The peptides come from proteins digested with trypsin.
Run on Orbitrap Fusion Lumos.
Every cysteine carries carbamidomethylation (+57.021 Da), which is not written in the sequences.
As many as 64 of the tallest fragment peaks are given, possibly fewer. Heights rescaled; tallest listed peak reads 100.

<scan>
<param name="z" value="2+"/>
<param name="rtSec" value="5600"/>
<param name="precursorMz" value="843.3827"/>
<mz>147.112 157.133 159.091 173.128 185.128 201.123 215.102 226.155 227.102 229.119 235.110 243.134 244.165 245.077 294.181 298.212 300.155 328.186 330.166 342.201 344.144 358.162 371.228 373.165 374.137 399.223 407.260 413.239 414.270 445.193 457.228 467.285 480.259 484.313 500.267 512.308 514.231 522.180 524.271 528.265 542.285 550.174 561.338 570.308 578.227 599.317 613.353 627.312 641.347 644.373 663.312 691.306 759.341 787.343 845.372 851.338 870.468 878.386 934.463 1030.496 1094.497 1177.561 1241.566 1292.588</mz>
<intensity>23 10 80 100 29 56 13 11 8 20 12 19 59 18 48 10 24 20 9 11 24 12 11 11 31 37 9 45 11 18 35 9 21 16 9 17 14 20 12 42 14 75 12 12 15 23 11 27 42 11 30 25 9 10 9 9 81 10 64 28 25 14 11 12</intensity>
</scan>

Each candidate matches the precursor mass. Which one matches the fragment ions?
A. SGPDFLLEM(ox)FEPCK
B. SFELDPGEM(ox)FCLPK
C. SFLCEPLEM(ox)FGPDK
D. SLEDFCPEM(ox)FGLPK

Pick D, SLEDFCPEM(ox)FGLPK.

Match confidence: firm
Assigned peaks: 147.112 (y1), 244.165 (y2), 414.270 (y4), 561.338 (y5), 934.463 (y8), 1094.497 (y9), 1241.566 (y10), 201.123 (b2), 330.166 (b3), 445.193 (b4), 226.155 (y2-H2O), 644.373 (y6-CH4SO), 870.468 (y8-CH4SO), 1030.496 (y9-CH4SO), 1177.561 (y10-CH4SO), 1292.588 (y11-CH4SO), 173.128 (a2), 358.162 (LED internal), 374.137 (PEM(ox) internal), 578.227 (PEM(ox)FG internal), 691.306 (PEM(ox)FGL internal)